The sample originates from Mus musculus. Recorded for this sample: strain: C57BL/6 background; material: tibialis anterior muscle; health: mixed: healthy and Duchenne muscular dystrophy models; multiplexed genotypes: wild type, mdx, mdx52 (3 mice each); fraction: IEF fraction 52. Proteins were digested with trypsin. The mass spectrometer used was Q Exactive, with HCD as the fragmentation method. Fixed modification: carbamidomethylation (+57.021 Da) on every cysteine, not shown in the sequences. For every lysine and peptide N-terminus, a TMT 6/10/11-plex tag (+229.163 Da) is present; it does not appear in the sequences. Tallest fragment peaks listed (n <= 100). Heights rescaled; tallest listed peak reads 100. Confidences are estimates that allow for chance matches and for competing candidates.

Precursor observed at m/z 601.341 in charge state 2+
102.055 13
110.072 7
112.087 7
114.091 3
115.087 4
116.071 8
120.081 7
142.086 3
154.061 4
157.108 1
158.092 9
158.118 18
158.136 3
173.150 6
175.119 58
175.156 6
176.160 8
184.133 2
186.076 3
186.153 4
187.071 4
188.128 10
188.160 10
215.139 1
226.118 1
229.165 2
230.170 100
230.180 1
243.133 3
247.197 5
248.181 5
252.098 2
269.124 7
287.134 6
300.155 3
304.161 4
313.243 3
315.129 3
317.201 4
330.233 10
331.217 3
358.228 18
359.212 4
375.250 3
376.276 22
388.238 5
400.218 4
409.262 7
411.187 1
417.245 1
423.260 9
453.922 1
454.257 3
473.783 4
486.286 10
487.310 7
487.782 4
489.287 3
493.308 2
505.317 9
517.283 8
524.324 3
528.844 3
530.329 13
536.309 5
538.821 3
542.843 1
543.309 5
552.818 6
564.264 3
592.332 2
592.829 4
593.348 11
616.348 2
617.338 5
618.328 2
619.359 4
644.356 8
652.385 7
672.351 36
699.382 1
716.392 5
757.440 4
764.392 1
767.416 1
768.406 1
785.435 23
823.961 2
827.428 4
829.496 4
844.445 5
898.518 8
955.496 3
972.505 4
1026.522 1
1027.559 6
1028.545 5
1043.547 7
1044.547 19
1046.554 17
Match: QQGELLER
Certainty: firm, 99%
Alternative assignments: none
Molecular formula: C48[13C]4H89N14[15N]O17; Monoisotopic mass: 1200.6665 Da; Intensity explained: 51%; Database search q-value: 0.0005; Source protein: Zinc finger E-box-binding homeobox 1 (Zeb1, Q64318); Species: Mus musculus; Precursor neutral mass: 1200.667 Da; Residues whose order the peaks leave open: none
Ions assigned: y1 = 175.119 | y2 = 304.161 | y3 = 417.245 | y4 = 530.329 | y6 = 716.392 | y7 = 844.445 | b1 = 358.228 | b2 = 486.286 | b3 = 543.309 | b4 = 672.351 | b5 = 785.435 | b6 = 898.518 | b7 = 1027.559 | y1-H2O = 157.108 | y1-NH3 = 158.092 | y2-NH3 = 287.134 | y3-NH3 = 400.218 | y7-NH3 = 827.428 | b5-NH3 = 768.406 | a1 = 330.233 | a4 = 644.356 | a5 = 757.440 | prec-H2O^2 = 592.332 | prec-NH3^2 = 592.829 | int. GEL = 300.155 | int. QGE = 315.129 | Imm-E = 102.055 | Imm-R-NH3 = 112.087 | tag ion = 230.170